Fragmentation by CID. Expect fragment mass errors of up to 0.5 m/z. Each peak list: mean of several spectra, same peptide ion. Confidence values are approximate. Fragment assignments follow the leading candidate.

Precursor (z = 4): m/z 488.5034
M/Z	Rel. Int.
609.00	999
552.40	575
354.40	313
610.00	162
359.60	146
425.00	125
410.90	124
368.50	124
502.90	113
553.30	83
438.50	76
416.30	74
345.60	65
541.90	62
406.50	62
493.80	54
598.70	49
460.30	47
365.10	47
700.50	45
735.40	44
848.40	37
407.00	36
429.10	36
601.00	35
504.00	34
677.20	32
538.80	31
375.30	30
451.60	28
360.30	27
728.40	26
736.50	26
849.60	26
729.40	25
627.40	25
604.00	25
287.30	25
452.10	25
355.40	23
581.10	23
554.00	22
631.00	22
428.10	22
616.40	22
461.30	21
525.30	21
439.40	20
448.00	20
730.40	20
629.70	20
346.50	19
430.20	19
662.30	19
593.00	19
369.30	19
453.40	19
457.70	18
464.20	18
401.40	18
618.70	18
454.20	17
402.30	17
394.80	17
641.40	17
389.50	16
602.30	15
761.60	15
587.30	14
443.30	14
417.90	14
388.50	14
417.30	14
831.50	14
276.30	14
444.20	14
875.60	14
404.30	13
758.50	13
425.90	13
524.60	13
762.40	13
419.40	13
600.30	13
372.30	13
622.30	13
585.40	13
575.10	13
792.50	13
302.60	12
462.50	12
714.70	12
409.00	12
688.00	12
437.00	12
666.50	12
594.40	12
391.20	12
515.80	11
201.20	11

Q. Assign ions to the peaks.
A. [(728.40, "y7"), (502.90, "y9^2 +EF"), (552.40, "y10^2 +V"), (609.00, "y11^2 +L"), (410.90, "b4"), (525.30, "b5 +N"), (735.40, "b7 +PL"), (848.40, "b8 +L"), (425.00, "b8^2"), (538.80, "b10^2 +VE"), (368.50, "b7^2 or y10^3"), (736.50, "b7 M+1"), (849.60, "b8 M+1")]

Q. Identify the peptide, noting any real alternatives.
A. {"ASDHNPLLVEFSPGKPDK": 0.99}